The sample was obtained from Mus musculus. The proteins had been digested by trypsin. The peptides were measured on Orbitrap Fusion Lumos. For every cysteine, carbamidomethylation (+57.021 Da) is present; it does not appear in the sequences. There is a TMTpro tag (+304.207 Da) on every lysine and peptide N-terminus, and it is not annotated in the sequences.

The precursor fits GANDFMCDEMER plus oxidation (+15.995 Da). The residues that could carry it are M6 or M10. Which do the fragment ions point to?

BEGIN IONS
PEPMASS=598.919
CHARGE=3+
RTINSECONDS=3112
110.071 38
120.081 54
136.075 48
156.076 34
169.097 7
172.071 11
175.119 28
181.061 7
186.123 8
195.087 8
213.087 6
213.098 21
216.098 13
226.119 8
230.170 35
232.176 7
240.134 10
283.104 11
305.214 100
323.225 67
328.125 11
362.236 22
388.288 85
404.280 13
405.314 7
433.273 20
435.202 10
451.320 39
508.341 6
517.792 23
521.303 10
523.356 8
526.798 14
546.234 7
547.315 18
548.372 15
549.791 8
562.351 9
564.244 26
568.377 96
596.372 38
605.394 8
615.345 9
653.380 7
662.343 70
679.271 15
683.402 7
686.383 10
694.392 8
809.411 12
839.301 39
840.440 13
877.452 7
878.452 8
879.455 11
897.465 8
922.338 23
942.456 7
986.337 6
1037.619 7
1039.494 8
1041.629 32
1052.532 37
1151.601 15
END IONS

Looking at y4 at 564.244, y5 at 679.271 and y6 at 839.301, the match is with M6, not with M10. The peptide is GANDFM[+15.9949]CDEMER, with the modification on M6.

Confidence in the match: 99%
Assignments:
intact tag 305.214
b4 662.343
imm. F 120.081
y6 839.301
y1 175.119
y4 564.244
y7-CH4SO 922.338
b1 362.236
b2 433.273
b3 547.315
y5 679.271
b5 809.411
y3 435.202
y4-H2O 546.234
y7 986.337